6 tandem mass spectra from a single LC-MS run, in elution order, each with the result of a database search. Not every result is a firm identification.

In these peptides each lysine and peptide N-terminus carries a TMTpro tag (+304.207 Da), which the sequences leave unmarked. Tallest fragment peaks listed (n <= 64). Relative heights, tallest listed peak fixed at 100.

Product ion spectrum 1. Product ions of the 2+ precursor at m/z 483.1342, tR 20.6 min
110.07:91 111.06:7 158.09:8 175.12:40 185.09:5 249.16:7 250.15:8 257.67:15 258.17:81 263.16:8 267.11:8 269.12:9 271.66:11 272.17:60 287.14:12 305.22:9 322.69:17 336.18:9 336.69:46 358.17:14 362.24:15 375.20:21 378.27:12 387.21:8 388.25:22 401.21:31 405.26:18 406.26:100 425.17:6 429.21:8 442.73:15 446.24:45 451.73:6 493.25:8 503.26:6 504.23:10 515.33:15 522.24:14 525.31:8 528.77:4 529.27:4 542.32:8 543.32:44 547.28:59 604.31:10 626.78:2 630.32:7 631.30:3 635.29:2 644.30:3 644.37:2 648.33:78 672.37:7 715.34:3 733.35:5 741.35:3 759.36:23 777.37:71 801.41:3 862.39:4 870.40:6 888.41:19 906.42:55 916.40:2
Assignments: nothing assigned
Possible identities: unknown

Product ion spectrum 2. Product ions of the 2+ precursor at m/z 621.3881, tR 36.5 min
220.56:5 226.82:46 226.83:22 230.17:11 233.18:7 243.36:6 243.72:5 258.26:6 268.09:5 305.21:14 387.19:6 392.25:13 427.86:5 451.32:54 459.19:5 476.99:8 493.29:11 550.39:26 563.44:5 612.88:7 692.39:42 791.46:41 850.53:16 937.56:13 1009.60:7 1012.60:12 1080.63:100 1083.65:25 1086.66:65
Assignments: nothing assigned
Possible identities: unknown

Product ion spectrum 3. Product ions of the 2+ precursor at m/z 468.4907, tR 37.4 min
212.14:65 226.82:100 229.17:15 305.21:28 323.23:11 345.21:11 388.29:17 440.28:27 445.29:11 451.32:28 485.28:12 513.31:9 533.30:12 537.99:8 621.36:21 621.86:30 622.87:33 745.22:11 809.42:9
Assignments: nothing assigned
Possible identities: none found

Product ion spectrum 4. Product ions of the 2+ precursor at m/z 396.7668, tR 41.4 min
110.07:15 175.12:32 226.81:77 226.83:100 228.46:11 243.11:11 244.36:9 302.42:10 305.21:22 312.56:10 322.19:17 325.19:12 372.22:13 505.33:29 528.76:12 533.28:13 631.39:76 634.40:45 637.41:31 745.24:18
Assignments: nothing assigned
Possible identities: none found

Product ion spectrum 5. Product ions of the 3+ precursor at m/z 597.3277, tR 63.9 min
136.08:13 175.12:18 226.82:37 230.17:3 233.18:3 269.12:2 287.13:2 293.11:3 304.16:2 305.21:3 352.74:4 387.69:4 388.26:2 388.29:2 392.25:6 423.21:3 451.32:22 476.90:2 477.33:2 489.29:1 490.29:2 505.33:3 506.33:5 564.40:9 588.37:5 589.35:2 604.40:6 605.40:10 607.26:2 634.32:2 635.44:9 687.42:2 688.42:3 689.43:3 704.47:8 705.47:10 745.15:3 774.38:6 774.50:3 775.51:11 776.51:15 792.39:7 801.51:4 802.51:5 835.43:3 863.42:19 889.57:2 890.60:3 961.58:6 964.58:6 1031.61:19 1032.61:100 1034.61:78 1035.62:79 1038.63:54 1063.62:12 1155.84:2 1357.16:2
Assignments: nothing assigned
Possible identities: no confident match

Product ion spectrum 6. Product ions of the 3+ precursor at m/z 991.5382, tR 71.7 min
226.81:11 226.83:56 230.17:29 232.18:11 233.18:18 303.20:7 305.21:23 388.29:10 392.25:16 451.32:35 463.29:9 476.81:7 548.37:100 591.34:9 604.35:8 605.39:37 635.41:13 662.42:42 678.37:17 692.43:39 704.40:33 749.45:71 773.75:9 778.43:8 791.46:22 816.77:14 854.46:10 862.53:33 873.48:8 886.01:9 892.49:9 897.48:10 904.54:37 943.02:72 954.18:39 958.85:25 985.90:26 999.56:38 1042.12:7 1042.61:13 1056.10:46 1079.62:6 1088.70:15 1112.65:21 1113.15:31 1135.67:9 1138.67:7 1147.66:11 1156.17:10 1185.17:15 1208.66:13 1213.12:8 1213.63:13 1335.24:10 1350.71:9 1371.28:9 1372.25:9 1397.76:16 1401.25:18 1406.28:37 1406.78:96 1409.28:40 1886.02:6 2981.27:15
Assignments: nothing assigned
Possible identities: no peptide assigned

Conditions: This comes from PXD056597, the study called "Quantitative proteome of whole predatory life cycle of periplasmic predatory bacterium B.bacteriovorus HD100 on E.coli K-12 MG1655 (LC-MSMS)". The sample derives from Bdellovibrio bacteriovorus HD100. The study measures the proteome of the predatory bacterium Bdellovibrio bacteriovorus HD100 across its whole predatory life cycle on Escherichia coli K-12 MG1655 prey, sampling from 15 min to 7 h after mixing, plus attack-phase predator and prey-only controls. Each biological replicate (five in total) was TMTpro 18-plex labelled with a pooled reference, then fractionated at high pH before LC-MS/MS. Conditions of this sample: strain: HD100 and K-12 MG1655; material: cell pellet; genotype: wild type; medium: Ca/HEPES buffer. Enzymatic digestion was performed using trypsin. The mass spectrometer used for acquisition was Orbitrap Fusion Lumos.